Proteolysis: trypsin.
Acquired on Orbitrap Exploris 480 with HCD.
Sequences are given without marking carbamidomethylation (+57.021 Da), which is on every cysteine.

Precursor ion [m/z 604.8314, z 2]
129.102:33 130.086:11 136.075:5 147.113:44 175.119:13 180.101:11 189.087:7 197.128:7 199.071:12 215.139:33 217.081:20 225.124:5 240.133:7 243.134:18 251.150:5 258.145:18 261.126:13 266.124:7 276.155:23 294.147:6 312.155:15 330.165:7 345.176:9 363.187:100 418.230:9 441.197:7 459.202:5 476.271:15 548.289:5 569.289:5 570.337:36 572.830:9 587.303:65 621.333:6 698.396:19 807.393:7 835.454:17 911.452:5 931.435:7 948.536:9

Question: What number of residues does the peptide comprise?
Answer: Peptide length = 11 residues.

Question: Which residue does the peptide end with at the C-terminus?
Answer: R, arginine.

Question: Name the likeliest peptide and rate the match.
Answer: IM[+15.9949]IHQPLGGAR, near certain, 99%

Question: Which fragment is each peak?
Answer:
175.12  y1
570.34  y6
698.40  y7
835.45  y8
418.23  y8++
948.54  y9
548.29  y10++
261.13  b2
197.13  b2-CH4SO
572.83  p-CH4SO++

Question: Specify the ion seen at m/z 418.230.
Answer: m/z 418.230 is y8++: the last 8 residues (HQPLGGAR), charge 2+.